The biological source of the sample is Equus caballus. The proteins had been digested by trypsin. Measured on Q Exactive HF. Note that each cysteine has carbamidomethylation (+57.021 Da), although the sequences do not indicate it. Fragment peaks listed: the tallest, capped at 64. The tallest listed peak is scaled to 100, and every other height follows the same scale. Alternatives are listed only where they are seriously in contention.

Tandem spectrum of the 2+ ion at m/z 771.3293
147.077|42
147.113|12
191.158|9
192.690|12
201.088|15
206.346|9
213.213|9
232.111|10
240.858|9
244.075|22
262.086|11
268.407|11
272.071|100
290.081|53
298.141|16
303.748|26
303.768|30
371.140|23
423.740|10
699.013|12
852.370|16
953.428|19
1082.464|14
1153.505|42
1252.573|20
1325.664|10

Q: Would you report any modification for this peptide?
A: No modifications to list.

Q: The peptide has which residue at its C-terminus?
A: Lysine, K.

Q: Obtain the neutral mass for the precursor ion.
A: 1540.644 Da, from (m/z − 1.00728) × 2.

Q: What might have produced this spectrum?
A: ECVAETSCSEEIK
ID confidence: 99%

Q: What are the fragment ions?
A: 147.113 y1, 852.370 y7, 953.428 y8, 1082.464 y9, 1153.505 y10, 1252.573 y11, 290.081 b2, 272.071 b2-H2O, 371.140 b3-H2O, 262.086 a2, 201.088 AE internal

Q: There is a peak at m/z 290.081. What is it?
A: The signal at m/z 290.081 is annotated b2: the first 2 residues (EC), charge 1+.

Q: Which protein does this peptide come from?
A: Kinectin 1 (KTN1, F6X680), residues 1104 to 1116.